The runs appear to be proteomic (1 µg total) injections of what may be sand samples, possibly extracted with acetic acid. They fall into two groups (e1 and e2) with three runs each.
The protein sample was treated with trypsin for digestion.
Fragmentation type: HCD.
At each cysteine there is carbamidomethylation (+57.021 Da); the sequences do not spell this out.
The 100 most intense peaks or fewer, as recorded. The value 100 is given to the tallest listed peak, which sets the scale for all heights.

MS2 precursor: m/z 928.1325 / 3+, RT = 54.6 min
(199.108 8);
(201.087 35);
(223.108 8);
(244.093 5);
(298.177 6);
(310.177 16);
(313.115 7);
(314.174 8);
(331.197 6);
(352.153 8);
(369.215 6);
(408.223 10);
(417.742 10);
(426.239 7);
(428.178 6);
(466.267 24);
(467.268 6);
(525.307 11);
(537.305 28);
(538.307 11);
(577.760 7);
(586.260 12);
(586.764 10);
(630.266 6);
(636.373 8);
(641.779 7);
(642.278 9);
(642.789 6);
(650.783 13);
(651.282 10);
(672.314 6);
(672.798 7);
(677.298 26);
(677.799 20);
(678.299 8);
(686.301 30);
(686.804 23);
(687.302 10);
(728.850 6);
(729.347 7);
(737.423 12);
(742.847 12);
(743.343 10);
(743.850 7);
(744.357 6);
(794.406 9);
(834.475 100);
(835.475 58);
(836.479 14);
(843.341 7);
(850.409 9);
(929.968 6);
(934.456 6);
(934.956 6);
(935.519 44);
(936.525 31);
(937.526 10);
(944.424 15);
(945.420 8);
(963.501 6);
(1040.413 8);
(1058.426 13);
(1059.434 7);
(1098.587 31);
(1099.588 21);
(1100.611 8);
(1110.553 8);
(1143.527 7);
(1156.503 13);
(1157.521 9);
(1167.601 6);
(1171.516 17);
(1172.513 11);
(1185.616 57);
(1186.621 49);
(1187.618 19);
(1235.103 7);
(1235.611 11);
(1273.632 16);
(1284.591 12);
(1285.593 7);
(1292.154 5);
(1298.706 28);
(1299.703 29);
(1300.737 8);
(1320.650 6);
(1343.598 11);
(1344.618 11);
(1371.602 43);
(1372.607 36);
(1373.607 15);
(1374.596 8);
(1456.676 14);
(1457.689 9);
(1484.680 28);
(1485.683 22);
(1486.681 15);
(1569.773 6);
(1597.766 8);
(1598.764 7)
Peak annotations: 310.18 -> y2 +YK, 466.27 -> y4 +GV, 537.31 -> y5 +A, 636.37 -> y6 +V, 737.42 -> y7 +T, 369.22 -> y7^2, 834.48 -> y8 +P, 417.74 -> y8^2, 935.52 -> y9 +T, 1098.59 -> y10 +Y, 1185.62 -> y11 +S, 1298.71 -> y12 +L, 1235.10 -> y23^2, 201.09 -> b2 +AE, 314.17 -> b3 +I, 944.42 -> b8, 1156.50 -> b10 +PD, 650.78 -> b12^2 +GS, 1371.60 -> b13 +A, 686.30 -> b13^2, 1484.68 -> b14 +I, 742.85 -> b14^2, 1597.77 -> b15 +L, 1167.60 -> y11-18, 641.78 -> b12-18^2, 642.28 -> b12-17^2, 677.30 -> b13-18^2, 1343.60 -> a13, 1569.77 -> a15, 199.11 -> internal TP, 298.18 -> internal PTV, 352.15 -> internal SYT, 426.24 -> internal PTVAG, 428.18 -> internal PDGSA, 525.31 -> internal PTVAGV, 467.27 -> y4+i, 538.31 -> y5+i, 651.28 -> b12^2+i, 677.80 -> b13-18^2+i, 678.30 -> b13-18^2+2i, 686.80 -> b13^2+i, 687.30 -> b13^2+2i, 743.34 -> b14^2+i, 743.85 -> b14^2+2i, 744.36 -> b14^2+3i, 835.48 -> y8+i, 836.48 -> y8+2i, 936.53 -> y9+i, 937.53 -> y9+2i, 945.42 -> b8+i, 1099.59 -> y10+i, 1186.62 -> y11+i, 1187.62 -> y11+2i, 1235.61 -> y23^2+i, 1299.70 -> y12+i, 1372.61 -> b13+i, 1373.61 -> b13+2i, 1485.68 -> b14+i, 1486.68 -> b14+2i, 1598.76 -> b15+i
Match: AEIGCQERPDGSAILSYTPTVAGVYK (prob. 99%)
PTMs: only the fixed ones
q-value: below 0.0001
Stretches of unproven order: A1-E2, G4-R8, P9-D10, G11-S12, G23-V24, Y25-K26